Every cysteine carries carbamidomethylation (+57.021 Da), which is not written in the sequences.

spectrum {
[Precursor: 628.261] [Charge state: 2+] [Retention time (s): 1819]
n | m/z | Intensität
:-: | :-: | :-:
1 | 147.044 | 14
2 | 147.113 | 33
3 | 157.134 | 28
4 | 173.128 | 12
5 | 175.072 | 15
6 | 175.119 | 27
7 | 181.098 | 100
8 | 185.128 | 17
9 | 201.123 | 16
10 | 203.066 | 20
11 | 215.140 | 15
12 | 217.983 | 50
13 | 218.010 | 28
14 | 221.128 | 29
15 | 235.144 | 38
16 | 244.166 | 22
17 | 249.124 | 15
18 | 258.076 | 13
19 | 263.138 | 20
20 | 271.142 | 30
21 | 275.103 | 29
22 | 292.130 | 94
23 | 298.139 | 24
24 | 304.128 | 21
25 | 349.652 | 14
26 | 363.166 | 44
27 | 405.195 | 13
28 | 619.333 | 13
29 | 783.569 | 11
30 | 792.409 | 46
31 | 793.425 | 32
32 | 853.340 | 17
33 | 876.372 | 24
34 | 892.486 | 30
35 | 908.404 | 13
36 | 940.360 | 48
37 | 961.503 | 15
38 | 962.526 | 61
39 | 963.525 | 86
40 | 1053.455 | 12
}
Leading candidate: DSLSEDEWM[Oxidation]K, probability 0.90
Calculated mass: 1254.5074 Da | Matched intensity: 12% | Protein match: Secretogranin-2 (SCG2, P20616) | Protein positions: 102-111 | Protein's organism: Bos taurus | Neutral mass: 1254.507 Da
Fragment matches: 147.113 is y1 | 853.340 is y6 | 1053.455 is y8 | 203.066 is b2 | 876.372 is y7-64 | 298.139 is b3-18 | 175.072 is a2

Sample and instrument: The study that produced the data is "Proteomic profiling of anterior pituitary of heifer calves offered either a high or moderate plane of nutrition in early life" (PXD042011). Sample organism: Bos taurus. Recorded for this sample: material: anterior pituitary; time: 21 weeks of age. The proteins had been digested by trypsin. Acquisition details: instrument Q Exactive HF, fragmentation HCD.